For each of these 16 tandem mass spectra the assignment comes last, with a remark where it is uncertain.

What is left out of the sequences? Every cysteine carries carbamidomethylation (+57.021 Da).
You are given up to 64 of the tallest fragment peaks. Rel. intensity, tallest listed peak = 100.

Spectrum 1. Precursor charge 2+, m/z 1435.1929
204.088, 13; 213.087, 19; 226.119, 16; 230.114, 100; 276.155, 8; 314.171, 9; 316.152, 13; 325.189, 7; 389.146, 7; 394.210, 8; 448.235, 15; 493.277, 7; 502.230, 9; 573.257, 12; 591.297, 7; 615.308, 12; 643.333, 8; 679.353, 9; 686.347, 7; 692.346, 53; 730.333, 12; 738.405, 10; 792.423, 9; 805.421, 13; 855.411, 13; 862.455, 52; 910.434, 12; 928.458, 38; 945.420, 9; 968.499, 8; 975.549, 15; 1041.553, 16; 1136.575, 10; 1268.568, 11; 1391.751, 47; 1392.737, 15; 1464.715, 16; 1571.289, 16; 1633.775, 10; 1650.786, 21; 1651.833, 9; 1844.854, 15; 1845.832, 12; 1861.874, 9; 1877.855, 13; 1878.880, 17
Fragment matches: y2 +EK (276.155) | y5 +SLD (591.297) | y6 +T (692.346) | y7 +I (805.421) | y8 +G (862.455) | y9 +L (975.549) | y13 (1464.715) | y14 +W (1650.786) | b3 +AIE (314.171) | y14-NH3 (1633.775) | internal SLD (316.152)
Peptide: AIEYDEDGVNIWNNNFLGITSLDEK
Confidence: 0.90
Alternatives: nothing close
Chemical formula: C127H189N31O45

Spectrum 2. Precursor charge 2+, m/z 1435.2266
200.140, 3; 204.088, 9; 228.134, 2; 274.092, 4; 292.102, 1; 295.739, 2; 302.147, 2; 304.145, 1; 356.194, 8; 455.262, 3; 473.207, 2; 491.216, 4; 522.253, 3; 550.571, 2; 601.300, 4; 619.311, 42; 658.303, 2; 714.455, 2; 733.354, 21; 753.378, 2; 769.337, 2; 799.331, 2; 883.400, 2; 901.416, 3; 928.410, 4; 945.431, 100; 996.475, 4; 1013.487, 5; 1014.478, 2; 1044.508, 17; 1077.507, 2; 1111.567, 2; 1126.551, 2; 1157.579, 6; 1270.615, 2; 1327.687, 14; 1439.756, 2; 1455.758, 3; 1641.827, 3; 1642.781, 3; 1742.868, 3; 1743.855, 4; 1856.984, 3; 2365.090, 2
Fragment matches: y4 (522.253) | y5 +P (619.311) | y6 +N (733.354) | y8 +PD (945.431) | y9 +V (1044.508) | y10 +I (1157.579) | y12 +GL (1327.687) | y13 +Q (1455.758) | y14 +W (1641.827) | y15 +T (1742.868) | b2 +NI (228.134) | b3 +Q (356.194) | b4 +V (455.262) | b9 (1013.487) | y5-H2O (601.300) | y8-NH3 (928.410) | b7-NH3 (769.337) | b9-NH3 (996.475) | a2 (200.140) | internal PPYD (473.207)
Peptide: NIQVDESNILTWQGLIVPDNPPYDK at M+1
Confidence: 0.98
Alternatives: nothing close
Chemical formula: C129H198N32O42

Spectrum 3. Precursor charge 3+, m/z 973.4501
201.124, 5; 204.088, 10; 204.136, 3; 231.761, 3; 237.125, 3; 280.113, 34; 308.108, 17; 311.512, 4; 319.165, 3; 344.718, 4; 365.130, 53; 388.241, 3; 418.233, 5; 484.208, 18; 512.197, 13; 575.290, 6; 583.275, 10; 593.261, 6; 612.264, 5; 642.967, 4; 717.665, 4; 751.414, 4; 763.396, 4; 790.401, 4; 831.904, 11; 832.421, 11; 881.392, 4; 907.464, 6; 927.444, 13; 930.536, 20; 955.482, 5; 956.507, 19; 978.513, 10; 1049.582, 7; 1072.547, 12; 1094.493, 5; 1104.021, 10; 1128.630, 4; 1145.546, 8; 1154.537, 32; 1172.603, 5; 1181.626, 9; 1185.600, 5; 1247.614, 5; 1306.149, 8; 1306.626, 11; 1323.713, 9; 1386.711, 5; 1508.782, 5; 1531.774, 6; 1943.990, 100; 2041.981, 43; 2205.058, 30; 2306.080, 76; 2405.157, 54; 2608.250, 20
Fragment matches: y2 +GK (204.136) | y3 +D (319.165) | y4 +V (418.233) | y7 +PHV (751.414) | y10 +AAR (1049.582) | y15 (1508.782) | y18(2+) +SEE (927.444) | y20 +ST (2041.981) | y21 +Y (2205.058) | y22 +T (2306.080) | y23 +V (2405.157) | b2 +CF (308.108) | b3 +G (365.130) | b4 +F (512.197) | y21-NH3(2+) (1094.493) | b5-H2O (593.261) | a2 (280.113) | a4 (484.208) | internal VT (201.124)
Peptide: CFGFVTYSTSEEADAAMAARPHVVDGK at M+2
Confidence: 0.99
Alternatives: nothing close
Chemical formula: C126H190N34O42S2

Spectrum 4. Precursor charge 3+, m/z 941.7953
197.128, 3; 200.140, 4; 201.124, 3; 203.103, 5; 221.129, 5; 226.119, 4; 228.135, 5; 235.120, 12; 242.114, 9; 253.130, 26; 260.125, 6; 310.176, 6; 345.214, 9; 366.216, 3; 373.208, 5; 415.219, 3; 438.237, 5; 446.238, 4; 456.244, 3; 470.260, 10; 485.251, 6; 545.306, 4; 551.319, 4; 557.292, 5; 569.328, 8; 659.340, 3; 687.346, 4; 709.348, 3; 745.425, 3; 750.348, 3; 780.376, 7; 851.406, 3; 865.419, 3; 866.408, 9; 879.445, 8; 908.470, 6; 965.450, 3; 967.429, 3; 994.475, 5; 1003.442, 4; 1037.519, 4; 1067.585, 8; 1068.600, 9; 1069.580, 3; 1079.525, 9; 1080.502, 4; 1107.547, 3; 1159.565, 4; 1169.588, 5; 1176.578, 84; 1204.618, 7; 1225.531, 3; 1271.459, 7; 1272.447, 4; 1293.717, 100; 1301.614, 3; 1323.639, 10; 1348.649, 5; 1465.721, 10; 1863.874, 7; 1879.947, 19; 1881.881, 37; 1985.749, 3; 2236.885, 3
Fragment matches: y4 (446.238) | y5 +V (545.306) | y7 +TV (745.425) | y7(2+) (373.208) | y8 +Y (908.470) | y9 +E (1037.519)
Peptide: GLYQLMIHNVDLSDDAEYTVVANNK at M+1
Confidence: 0.60
Alternatives: other 0.40

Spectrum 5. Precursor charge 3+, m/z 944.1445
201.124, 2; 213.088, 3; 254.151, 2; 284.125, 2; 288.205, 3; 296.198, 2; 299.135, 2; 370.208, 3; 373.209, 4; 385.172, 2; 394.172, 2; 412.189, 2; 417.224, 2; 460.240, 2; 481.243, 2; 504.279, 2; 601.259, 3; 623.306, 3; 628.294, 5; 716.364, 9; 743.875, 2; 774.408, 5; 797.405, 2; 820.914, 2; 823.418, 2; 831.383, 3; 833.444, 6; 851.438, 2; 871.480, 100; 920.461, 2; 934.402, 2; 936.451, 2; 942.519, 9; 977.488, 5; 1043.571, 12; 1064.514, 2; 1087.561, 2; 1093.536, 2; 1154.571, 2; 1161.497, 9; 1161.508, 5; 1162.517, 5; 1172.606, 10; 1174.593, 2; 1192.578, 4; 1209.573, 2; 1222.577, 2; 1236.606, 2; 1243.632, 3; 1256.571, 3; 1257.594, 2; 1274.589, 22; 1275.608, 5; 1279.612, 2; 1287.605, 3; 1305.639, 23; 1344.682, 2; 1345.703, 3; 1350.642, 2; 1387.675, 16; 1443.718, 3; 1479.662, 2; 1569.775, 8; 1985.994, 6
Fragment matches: y7 (871.480) | y8 +A (942.519) | y9 +T (1043.571) | y10 +E (1172.606) | y11 +A (1243.632) | y12 +T (1344.682) | b7 (601.259) | b13 (1161.497) | b14 +L (1274.589) | b15 +L (1387.675) | b14-H2O (1256.571) | b17-H2O (1569.775) | internal VT (201.124)
Peptide: ATN(+0.98)GAGQATSTAELLVTAETAPPNFIQR
Confidence: 0.75
Alternatives: other 0.25

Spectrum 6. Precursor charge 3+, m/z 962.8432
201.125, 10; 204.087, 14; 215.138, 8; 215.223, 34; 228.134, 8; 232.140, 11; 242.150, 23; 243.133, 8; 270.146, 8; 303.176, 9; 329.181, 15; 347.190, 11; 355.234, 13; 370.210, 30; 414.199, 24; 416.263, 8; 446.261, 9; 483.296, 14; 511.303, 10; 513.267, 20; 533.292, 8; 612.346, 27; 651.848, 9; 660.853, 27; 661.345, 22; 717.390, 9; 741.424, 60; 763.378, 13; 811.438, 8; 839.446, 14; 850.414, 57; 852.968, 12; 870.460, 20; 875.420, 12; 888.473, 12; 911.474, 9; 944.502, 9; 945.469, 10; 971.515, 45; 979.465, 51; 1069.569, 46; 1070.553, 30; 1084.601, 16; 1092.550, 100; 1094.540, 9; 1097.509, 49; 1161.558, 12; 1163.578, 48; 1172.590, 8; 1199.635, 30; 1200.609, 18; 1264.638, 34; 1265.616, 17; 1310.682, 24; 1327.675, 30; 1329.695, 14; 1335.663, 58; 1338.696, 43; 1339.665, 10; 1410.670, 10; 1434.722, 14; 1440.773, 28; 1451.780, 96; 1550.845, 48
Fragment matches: y3 +EAK (347.190) | y4 +V (446.261) | y5 +S (533.292) | y7 +TE (763.378) | y8 +S (850.414) | y9 +E (979.465) | y10 +I (1092.550) | y11 +A (1163.578) | y12 +T (1264.638) | y13 +A (1335.663) | y14 +V (1434.722) | b5 (511.303) | b6 +T (612.346) | b11 (1069.569) | b14 +PTA (1338.696) | b15 +L (1451.780) | b16 +V (1550.845) | b17(2+) +A (811.438) | y2-NH3 (201.125) | y3-H2O (329.181) | b14-H2O(2+) (660.853) | b14-NH3(2+) (661.345) | b15-H2O(2+) (717.390) | b18-H2O(2+) (852.968) | b19-H2O(2+) (888.473) | internal IE-CO (215.138) | internal IE (243.133) | internal PTA (270.146) | internal ALVA (355.234)
Peptide: RSPAVTPTTGTPTALVATAIESTESVEAK at M+1
Confidence: 0.99
Alternatives: nothing close
Chemical formula: C123H209N33O46

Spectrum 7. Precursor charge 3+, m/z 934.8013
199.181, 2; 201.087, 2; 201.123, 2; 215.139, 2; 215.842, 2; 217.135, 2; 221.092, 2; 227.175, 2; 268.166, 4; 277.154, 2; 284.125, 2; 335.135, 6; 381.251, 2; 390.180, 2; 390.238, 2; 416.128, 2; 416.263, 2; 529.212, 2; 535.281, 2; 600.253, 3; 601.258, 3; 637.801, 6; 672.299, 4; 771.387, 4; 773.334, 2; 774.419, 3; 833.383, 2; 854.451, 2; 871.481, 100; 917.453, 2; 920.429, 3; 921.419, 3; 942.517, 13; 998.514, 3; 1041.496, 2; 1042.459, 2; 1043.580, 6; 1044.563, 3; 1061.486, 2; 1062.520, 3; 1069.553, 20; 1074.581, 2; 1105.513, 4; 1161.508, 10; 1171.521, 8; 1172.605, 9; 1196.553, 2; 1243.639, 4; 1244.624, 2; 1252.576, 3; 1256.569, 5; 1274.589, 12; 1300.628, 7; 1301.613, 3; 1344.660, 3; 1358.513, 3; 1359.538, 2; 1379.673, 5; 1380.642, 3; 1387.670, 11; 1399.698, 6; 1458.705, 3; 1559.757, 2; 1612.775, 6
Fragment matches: y3 +IQR (416.263) | y6 +PNF (774.419) | y7 +P (871.481) | y8 +A (942.517) | y10 +ET (1172.605) | y11 +A (1243.639) | b7 (601.258) | b8 +A (672.299) | b9 +T (773.334) | b13 (1161.508) | b14 +L (1274.589) | b15 +L (1387.670) | b16 +A (1458.705) | b17 +T (1559.757) | y7-NH3 (854.451) | b14-H2O (1256.569) | b18-H2O (1612.775) | internal LL-CO (199.181) | internal AE (201.087) | internal LL (227.175)
Peptide: ATN(+0.98)GAGQATSTAELLATAETAPPNFIQR
Confidence: 0.85
Alternatives: ATNGAGQ(+0.98)ATSTAELLATAETAPPNFIQR 0.05
Chemical formula: C119H192N34O44

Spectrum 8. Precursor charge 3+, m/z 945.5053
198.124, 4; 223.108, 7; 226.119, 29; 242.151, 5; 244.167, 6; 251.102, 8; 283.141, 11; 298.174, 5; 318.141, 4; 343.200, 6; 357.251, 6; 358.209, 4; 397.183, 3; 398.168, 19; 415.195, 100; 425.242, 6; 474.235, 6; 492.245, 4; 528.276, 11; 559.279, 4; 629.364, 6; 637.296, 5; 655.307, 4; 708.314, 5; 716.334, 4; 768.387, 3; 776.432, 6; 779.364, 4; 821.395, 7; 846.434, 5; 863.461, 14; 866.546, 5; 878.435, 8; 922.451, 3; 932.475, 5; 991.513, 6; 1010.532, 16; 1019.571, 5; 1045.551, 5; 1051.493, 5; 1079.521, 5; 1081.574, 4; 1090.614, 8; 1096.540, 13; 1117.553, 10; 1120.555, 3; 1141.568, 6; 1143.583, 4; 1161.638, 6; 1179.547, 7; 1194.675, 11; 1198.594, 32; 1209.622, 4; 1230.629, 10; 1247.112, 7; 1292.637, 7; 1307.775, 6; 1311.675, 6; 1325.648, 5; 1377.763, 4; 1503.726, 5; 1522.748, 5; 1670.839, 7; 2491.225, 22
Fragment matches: y3 +PIK (357.251) | y9 (1019.571) | y10 +A (1090.614) | y11 +A (1161.638) | b10 (1117.553) | b10(2+) (559.279) | b11 +L (1230.629)
Peptide: NMIRPGTAFELLEAQAATGYIIDPIK at M+2
Confidence: 0.60
Alternatives: other 0.40

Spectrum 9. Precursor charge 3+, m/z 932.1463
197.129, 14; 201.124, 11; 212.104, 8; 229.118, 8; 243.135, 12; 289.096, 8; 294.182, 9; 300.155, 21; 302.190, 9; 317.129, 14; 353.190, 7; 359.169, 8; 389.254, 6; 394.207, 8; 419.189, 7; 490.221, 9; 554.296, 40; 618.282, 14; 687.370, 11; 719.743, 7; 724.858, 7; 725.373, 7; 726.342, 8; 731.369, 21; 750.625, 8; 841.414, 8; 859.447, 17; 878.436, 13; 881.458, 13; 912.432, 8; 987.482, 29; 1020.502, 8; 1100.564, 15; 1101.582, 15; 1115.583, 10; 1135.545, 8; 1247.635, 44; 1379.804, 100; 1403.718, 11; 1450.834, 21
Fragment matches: y3 +EDR (419.189) | y4 +A (490.221) | y5 +Q (618.282) | y6 +L (731.369) | y8 +QQ (987.482) | y9 +L (1100.564) | y10 +F (1247.635) | y12 +GV (1403.718) | b2 +CQ (289.096) | y7-H2O (841.414)
Peptide: CQFTLKPLSDTVGVFLQQLQAEDR at M+1
Confidence: 0.90
Alternatives: nothing close
Chemical formula: C123H197N33O39S

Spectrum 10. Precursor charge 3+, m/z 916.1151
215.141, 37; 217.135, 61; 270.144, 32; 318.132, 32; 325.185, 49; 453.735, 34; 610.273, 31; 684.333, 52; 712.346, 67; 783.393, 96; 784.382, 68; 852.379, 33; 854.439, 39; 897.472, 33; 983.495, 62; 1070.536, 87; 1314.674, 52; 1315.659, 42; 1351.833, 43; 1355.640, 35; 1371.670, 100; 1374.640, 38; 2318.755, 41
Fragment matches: y6 (712.346) | y7 +A (783.393) | y9 +SL (983.495) | y10 +S (1070.536) | y12 +PF (1314.674) | y13 +G (1371.670) | b3 +TES (318.132) | b12 (1374.640)
Peptide: TESVTQWLDSNLGPFSSLASYSDLK at M+1
Confidence: 0.85
Alternatives: other 0.15
Chemical formula: C122H185N29O43

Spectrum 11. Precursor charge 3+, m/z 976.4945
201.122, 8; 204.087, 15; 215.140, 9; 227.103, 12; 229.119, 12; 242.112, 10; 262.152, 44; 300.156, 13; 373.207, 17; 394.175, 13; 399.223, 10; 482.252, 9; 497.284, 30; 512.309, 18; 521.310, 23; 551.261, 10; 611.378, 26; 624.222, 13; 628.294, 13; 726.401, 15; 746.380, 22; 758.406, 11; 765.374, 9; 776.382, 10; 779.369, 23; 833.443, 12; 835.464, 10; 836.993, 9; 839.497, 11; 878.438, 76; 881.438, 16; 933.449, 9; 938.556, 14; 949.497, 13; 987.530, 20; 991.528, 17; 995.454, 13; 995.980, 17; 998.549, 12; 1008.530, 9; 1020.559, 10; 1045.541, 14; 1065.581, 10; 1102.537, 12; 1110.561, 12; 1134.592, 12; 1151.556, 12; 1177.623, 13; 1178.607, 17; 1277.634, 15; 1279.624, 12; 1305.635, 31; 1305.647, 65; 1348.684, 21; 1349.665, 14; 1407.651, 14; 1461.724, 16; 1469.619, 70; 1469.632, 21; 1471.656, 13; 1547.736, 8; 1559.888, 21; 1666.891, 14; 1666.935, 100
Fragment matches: y3 +SCK (394.175) | y5 +N(+0.98)D (624.222) | y13 (1469.619) | y19(2+) (995.454) | b5 (512.309) | b6 +V (611.378) | b8 +LD (839.497) | b9 +V (938.556)
Peptide: AVIVEVLDVPGPVGLPFSGENLTN(+0.98)DSCK
Confidence: 0.55
Alternatives: other 0.45

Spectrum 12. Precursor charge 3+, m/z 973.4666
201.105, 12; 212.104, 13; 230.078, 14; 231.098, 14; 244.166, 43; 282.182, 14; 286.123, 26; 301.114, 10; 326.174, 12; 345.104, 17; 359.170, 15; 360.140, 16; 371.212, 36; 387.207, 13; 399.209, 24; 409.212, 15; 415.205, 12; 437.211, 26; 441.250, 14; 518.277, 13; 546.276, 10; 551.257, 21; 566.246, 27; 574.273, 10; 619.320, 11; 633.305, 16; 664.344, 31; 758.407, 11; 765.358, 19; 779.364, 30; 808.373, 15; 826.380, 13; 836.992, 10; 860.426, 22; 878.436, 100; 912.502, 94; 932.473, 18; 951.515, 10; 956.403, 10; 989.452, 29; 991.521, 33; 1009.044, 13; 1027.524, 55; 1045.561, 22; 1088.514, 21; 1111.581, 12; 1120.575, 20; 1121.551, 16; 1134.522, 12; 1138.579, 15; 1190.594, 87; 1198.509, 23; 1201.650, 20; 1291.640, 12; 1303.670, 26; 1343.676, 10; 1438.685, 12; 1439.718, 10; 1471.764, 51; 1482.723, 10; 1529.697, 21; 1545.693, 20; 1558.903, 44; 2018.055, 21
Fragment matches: y3 +FFK (441.250) | y7 (912.502) | y8 +D (1027.524) | y9 +Y (1190.594) | y10 +I (1303.670) | y12 +PA (1471.764) | b7 (826.380) | b8 +Y (989.452) | b9 +V (1088.514) | b5-H2O (566.246) | b7-H2O (808.373) | internal PAI (282.182) | internal PEV (326.174) | internal PNF (359.170) | internal TEE (360.140) | internal PNFIF (619.320)
Peptide: EPEVEIEYVTEEPAIYDPNFIFFK
Confidence: 0.90
Alternatives: nothing close
Chemical formula: C139H196N26O43

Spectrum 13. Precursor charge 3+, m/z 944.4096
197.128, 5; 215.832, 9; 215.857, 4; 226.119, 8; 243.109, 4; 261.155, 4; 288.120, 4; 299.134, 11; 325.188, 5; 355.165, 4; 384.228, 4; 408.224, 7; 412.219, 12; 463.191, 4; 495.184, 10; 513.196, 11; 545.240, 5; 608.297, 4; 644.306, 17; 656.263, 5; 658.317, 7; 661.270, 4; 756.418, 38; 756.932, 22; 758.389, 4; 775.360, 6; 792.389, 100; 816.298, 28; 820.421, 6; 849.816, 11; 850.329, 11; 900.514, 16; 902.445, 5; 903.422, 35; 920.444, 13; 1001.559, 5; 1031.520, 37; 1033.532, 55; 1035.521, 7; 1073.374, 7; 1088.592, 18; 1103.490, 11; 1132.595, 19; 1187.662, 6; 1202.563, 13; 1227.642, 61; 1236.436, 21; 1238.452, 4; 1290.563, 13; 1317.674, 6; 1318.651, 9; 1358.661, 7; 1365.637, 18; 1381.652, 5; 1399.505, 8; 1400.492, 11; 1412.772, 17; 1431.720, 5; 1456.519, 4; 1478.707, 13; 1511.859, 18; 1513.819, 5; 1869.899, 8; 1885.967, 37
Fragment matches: y2 +NK (261.155) | y3 +F (408.224) | y5 +AE (608.297) | y7 +PS (792.389) | y8 +Q (920.444) | y9 +I (1033.532) | y10 +V (1132.595) | y13 +GNQ (1431.720) | b6 (656.263) | b7 +C (816.298) | b9 +PC (1073.374) | b10 +Y (1236.436) | b11 +Y (1399.505) | b12 +G (1456.519) | b14(2+) +NQ (849.816) | y7-NH3 (775.360) | y8-H2O (902.445) | y8-NH3 (903.422) | internal SAE (288.120) | internal YGNQ (463.191)
Peptide: CVHAGMCPCYYGNQVIQPSAEFNK at M+1
Confidence: 0.99
Alternatives: nothing close
Chemical formula: C121H180N34O37S4

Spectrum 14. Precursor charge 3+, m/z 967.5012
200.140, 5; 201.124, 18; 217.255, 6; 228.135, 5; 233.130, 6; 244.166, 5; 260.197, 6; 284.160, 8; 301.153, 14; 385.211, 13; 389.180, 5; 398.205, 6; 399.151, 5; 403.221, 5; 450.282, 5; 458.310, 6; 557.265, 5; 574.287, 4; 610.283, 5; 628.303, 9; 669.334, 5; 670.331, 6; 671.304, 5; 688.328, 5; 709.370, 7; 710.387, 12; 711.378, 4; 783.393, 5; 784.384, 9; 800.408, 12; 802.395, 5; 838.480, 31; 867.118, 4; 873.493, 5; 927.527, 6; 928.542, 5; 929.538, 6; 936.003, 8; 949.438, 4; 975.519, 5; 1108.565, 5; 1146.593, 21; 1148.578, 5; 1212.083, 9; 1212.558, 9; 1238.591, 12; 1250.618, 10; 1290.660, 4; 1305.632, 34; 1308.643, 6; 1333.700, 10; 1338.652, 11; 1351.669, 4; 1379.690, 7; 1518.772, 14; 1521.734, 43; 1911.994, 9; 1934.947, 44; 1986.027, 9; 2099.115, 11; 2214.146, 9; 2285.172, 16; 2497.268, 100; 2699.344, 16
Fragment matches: y4 (458.310) | y8 (838.480) | y9 +H (975.519) | y18(2+) (936.003) | y19 +D (1986.027) | y20 +L (2099.115) | y21 +D (2214.146) | y22 +A (2285.172) | y24 +PD (2497.268) | y26 +TT (2699.344) | b2 +TV (201.124) | b4 +TT (403.221) | y25-H2O(2+) (1290.660) | b3-H2O (284.160) | b4-H2O (385.211) | internal PDAD (399.151)
Peptide: TVTTPDADLDASTLAHTLTHPPADAVLR at M+1
Confidence: 0.90
Alternatives: nothing close
Chemical formula: C125H203N35O44

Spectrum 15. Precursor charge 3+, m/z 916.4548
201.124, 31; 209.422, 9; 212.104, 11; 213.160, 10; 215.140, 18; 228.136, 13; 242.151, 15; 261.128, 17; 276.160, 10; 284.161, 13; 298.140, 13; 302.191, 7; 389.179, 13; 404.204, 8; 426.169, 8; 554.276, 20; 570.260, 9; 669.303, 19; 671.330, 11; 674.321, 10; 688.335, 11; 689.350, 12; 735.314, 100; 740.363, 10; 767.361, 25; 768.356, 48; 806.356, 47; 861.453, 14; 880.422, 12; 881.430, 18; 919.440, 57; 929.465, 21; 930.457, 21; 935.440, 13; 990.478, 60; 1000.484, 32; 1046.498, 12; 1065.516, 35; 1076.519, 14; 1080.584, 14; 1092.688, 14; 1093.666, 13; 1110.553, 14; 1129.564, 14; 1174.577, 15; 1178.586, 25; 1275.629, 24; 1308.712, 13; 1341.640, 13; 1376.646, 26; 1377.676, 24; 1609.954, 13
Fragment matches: y4 (554.276) | y5 +D (669.303) | y7 +FI (929.465) | y8 +A (1000.484) | y10 +FQ (1275.629) | y11 +T (1376.646) | b2 +IM(+15.99) (261.128) | b6 (689.350) | y9-H2O (1110.553) | b6-H2O (671.330)
Peptide: IM(+15.99)TLVDPNNTGVVTFQAFIDFMTR at M+1
Confidence: 0.35
Alternatives: IM(+15.99)TLVDPNN(+0.98)TGVVTFQAFIDFMTR 0.25; IM(+15.99)TLVDPN(+0.98)NTGVVTFQAFIDFMTR 0.25

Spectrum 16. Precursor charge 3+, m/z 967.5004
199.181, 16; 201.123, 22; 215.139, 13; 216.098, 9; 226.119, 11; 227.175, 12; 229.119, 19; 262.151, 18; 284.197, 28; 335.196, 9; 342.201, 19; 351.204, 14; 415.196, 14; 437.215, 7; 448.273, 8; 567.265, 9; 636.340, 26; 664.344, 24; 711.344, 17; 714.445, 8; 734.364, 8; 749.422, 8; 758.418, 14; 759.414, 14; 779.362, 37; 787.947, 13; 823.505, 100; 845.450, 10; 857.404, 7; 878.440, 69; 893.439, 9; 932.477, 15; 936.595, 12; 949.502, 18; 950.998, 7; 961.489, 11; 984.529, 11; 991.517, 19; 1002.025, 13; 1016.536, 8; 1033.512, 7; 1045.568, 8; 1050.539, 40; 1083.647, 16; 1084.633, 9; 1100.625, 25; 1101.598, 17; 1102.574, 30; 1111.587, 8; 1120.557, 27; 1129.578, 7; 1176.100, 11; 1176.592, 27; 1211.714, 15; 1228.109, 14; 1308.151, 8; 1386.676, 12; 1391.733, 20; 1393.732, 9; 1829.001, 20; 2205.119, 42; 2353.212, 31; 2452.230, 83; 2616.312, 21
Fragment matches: y3 +STK (335.196) | y4 +L (448.273) | y10 (1100.625) | y16(2+) (950.998) | y19(2+) +SDT (1102.574) | y20(2+) +F (1176.100) | y21 +T (2452.230) | y22(2+) +Y (1308.151) | b3 +GIL (284.197) | y7-NH3 (759.414) | y18-NH3(2+) (1050.539) | y20(2+) 13C (1176.592)
Peptide: GILYTFSDTETDRIWPNINTLLSTK at M+2
Confidence: 0.90
Alternatives: nothing close
Chemical formula: C131H204N32O42

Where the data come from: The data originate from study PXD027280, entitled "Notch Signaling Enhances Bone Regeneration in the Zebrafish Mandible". Origin (species): Danio rerio. The digesting enzyme was trypsin. Data acquired on Q Exactive HF. Processing: isotope clusters collapsed and converted to charge 1; other peaks left as measured.